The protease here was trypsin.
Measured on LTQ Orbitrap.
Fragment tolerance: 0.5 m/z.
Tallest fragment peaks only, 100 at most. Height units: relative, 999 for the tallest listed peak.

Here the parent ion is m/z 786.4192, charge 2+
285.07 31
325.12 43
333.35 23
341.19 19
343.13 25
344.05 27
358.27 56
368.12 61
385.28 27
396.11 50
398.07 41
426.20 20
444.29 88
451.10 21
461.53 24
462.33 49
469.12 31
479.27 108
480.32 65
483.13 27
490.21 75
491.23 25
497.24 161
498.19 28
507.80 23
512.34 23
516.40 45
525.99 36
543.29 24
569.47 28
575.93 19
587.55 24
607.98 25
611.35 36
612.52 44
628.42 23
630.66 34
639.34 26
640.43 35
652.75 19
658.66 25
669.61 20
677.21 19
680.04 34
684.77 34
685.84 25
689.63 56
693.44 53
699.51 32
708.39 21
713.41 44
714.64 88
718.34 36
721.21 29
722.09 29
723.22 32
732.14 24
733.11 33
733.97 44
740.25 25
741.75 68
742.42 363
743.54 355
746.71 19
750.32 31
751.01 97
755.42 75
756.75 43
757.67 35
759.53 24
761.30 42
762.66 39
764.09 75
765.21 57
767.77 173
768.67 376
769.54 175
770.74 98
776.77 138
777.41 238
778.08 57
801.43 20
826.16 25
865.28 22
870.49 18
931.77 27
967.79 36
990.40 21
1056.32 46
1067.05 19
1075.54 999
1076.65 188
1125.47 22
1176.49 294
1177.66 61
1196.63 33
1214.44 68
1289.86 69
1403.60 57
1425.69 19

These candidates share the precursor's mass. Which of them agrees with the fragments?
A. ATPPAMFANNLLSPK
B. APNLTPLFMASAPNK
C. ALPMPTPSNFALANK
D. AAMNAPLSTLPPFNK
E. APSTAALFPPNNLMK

Option: B; peptide: APNLTPLFMASAPNK. Matched b and y ions per candidate: 4 for A, 16 for B, 7 for C, 4 for D and 8 for E.

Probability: 0.99
Annotation: 358.27 is y3 | 516.40 is y5 | 718.34 is y7 | 1075.54 is y10 | 1176.49 is y11 | 751.01 is y14^2+ | 396.11 is b4 | 497.24 is b5 | 1425.69 is b14 | 341.19 is y3-NH3 | 479.27 is b5-H2O | 1125.47 is b11-H2O | 1196.63 is b12-H2O | 368.12 is a4 | 777.41 is precursor-H2O^2+ | 1076.65 is y10 isotope | 1177.66 is y11 isotope